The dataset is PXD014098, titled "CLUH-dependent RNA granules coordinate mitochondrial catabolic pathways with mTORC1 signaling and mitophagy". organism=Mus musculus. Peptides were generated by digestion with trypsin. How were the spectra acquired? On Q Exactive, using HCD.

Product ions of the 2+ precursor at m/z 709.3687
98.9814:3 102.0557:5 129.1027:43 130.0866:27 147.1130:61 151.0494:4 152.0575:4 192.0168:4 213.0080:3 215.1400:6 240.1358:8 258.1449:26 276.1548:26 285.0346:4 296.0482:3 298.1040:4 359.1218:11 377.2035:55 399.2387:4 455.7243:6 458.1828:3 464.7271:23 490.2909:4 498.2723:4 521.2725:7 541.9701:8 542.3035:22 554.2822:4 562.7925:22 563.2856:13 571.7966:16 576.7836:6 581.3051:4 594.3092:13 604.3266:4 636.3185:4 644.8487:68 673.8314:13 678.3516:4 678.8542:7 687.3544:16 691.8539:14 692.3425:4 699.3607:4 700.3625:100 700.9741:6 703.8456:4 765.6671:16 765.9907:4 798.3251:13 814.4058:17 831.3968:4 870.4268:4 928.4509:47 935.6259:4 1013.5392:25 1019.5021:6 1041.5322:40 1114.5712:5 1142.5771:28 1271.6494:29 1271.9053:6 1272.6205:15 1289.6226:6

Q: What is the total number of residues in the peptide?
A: Residues: 12.

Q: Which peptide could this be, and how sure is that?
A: ELREASQNITEK
Confidence in the match: 99%
Competing matches: none

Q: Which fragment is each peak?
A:
102.0557	a1
129.1027	y1-H2O
130.0866	y1-NH3
147.1130	y1
215.1400	a2
258.1449	y2-H2O
276.1548	y2
377.2035	y3
399.2387	b3
455.7243	b8-H2O²⁺
464.7271	b8²⁺
490.2909	y4
521.2725	b9²⁺
562.7925	b10-H2O²⁺
563.2856	b10-NH3²⁺
571.7966	b10²⁺
581.3051	b5-H2O
604.3266	y5
636.3185	b11²⁺
644.8487	y11²⁺
700.3625	precursor-H2O²⁺
814.4058	b7
928.4509	b8
1013.5392	a9
1019.5021	y9
1041.5322	b9
1142.5771	b10
1271.6494	y11-NH3

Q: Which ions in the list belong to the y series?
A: y1, y2, y3, y4, y5, y9 and y11.

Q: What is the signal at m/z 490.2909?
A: m/z 490.2909 represents y4, namely the last 4 residues (ITEK), charge 1+.

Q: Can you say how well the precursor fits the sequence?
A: Referenced to the computed m/z of 709.3677, the error is +1.4 ppm.

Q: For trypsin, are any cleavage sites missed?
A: Yes, 1: after R3.